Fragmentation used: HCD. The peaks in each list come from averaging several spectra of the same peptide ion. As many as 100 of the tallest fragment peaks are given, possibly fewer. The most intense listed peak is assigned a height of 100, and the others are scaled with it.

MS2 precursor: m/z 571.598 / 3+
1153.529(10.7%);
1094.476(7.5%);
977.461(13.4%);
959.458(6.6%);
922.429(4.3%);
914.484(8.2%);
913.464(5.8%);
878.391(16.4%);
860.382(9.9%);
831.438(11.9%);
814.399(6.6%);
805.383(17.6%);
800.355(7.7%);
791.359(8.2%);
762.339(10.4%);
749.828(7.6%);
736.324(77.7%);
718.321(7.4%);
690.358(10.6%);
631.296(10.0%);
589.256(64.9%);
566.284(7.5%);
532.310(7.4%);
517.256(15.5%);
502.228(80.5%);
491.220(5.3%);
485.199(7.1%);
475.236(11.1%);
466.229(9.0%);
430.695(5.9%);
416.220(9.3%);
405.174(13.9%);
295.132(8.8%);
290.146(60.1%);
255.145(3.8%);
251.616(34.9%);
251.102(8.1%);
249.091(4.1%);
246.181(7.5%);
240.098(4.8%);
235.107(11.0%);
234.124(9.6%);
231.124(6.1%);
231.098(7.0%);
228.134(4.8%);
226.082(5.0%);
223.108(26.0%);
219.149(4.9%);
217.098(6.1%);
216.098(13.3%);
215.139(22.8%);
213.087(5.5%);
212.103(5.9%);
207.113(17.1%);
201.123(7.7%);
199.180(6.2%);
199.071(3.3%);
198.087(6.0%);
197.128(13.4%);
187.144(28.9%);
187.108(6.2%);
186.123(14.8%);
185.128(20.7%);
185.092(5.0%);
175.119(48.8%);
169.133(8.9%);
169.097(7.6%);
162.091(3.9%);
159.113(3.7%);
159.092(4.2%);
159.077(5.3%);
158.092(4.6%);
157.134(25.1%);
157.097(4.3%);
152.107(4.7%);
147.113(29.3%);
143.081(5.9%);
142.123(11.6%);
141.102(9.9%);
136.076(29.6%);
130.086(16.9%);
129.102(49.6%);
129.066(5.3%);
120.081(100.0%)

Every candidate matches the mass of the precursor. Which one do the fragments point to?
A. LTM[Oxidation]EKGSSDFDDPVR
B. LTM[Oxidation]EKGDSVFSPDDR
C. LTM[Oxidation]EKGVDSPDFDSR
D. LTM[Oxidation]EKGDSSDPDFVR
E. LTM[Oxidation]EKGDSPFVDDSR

Candidate B, LTM[Oxidation]EKGDSVFSPDDR.

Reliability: 99%
Interpreted peaks:
| m/z | ion |
|---|---|
| 120.081 | immonium F |
| 157.097 | int(SP-CO) |
| 158.092 | y1-NH3 |
| 159.113 | int(SV-CO) |
| 169.097 | int(SV-H2O) |
| 175.119 | y1 |
| 185.092 | int(SP) |
| 186.123 | int(KG) |
| 187.108 | int(SV) |
| 187.144 | a2 |
| 197.128 | b2-H2O |
| 207.113 | int(FS-CO) |
| 213.087 | int(PD) |
| 215.139 | b2 |
| 217.098 | int(FS-H2O) |
| 235.107 | int(FS) |
| 249.091 | int(TM[Oxidation]) |
| 251.616 | y4++ |
| 290.146 | y2 |
| 295.132 | y5++ |
| 405.174 | y3 |
| 430.695 | b8-H2O++ |
| 485.199 | y4-NH3 |
| 491.220 | b4 |
| 502.228 | y4 |
| 589.256 | y5 |
| 718.321 | y6-H2O |
| 736.324 | y6 |
| 749.828 | y13++ |
| 791.359 | b7 |
| 800.355 | y14++ |
| 814.399 | b8-CH4SO |
| 860.382 | b8-H2O |
| 878.391 | b8 |
| 913.464 | b9-CH4SO |
| 922.429 | y8 |
| 959.458 | b9-H2O |
| 977.461 | b9 |
| 1094.476 | y10 |